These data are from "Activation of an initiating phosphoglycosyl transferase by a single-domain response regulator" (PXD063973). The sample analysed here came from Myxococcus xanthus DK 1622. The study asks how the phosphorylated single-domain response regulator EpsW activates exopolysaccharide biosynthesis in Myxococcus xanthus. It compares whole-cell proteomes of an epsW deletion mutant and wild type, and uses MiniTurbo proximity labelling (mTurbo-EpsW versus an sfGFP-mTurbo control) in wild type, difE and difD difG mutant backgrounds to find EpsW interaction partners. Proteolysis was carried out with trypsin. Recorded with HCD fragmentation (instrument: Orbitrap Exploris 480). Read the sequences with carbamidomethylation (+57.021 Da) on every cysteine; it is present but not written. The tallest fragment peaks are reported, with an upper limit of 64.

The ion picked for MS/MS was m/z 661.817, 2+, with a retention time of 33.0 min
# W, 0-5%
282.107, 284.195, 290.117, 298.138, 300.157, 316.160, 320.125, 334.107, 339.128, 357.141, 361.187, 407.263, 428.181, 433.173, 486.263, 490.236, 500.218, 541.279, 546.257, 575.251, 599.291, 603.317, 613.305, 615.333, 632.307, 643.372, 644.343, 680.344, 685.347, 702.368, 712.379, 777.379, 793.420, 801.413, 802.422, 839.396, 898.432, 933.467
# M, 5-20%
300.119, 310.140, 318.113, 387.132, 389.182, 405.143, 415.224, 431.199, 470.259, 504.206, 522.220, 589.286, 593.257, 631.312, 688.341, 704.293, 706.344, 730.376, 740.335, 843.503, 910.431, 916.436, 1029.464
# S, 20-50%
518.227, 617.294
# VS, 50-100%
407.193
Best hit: VLSDMAIADPSGF (very strong)
Chemical formula: C58H91N13O20S
Theoretical neutral mass: 1321.6224 Da
Bonds covered: 7 of 12
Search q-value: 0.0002
Organism: Myxococcus xanthus
Neutral mass: 1321.619 Da
Order not fixed by the main ion series: V1-D4, S11-F13
Interpreted peaks: 310.140 -> y3 | 407.193 -> y4 | 522.220 -> y5 | 593.257 -> y6 | 706.344 -> y7 | 777.379 -> y8 | 415.224 -> b4 | 546.257 -> b5 | 617.294 -> b6 | 730.376 -> b7 | 801.413 -> b8 | 916.436 -> b9 | 389.182 -> y4-H2O | 504.206 -> y5-H2O | 575.251 -> y6-H2O | 688.341 -> y7-H2O | 599.291 -> b6-H2O | 712.379 -> b7-H2O | 898.432 -> b9-H2O | 282.107 -> internal DPS-H2O | 300.119 -> internal DPS | 300.157 -> internal IAD | 318.113 -> internal DMA | 334.107 -> internal SDM | 357.141 -> internal DPSG | 405.143 -> internal SDMA | 431.199 -> internal DMAI